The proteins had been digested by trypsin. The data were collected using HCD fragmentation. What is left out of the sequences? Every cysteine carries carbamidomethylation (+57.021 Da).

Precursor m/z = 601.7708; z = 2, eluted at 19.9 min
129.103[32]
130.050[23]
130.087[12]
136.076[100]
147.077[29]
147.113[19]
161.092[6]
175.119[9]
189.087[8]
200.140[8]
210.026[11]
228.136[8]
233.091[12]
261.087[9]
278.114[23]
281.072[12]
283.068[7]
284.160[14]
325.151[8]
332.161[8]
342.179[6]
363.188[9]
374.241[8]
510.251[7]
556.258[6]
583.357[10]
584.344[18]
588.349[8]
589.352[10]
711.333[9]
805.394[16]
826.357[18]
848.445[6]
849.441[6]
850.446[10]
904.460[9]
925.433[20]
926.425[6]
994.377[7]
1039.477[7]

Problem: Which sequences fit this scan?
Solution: YNVDNSFSEK
Match confidence: 99%
Other candidates: n/a

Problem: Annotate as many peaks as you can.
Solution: 129.103: y1-18, 130.087: y1-17, 136.076: imm(Y), 147.113: y1, 261.087: b2-17, 278.114: b2, 363.188: y3, 510.251: y4, 711.333: y6, 826.357: y7, 925.433: y8, 1039.477: y9

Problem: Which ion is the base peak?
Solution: The ion observed at m/z 136.076 is imm(Y). It represents the immonium ion of tyrosine.

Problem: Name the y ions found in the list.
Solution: y1, y3, y4, y6, y7, y8 and y9.

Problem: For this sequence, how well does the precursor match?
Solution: That is an error of +1.6 ppm, since the calculated m/z is 601.7698.